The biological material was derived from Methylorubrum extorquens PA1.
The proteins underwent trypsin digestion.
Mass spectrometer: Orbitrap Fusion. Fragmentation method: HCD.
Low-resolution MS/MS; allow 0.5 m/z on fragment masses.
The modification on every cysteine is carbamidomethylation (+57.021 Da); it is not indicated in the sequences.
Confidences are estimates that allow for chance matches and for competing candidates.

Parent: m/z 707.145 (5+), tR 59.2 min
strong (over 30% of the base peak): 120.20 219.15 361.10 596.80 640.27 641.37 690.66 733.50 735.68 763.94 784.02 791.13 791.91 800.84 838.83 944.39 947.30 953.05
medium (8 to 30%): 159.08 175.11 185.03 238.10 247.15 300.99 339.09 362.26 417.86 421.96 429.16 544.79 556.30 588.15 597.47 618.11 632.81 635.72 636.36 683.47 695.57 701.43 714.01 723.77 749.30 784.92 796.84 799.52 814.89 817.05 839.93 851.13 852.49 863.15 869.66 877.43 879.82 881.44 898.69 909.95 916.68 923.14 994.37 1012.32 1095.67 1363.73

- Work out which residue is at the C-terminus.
  R (arginine).

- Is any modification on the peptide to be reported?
  No reportable modification.

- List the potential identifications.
  FVNWQIDQGTHALVPTGTTGESPTLSHTEHDR (99%)

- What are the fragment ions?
  640.27: y11++ or y5-NH3+, 733.50: y13++, 120.20: imm F, 596.80: y10++, 219.15: a2+, 784.02: y14++, 361.10: b3+, 881.44: y7+, 1095.67: y9+, 863.15: y16++, 877.43: y25+++, 159.08: imm W, 556.30: y4+, 247.15: b2+, 1363.73: y26-H2O++, 994.37: y8+, 175.11: y1+

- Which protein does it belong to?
  4-hydroxy-tetrahydrodipicolinate synthase (dapA, A0AAX3WB87), residues 32 to 63.

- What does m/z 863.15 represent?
  The annotation at m/z 863.15 is y16++, which stands for the last 16 residues (GTTGESPTLSHTEHDR), charge 2+.

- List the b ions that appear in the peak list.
  b2 and b3.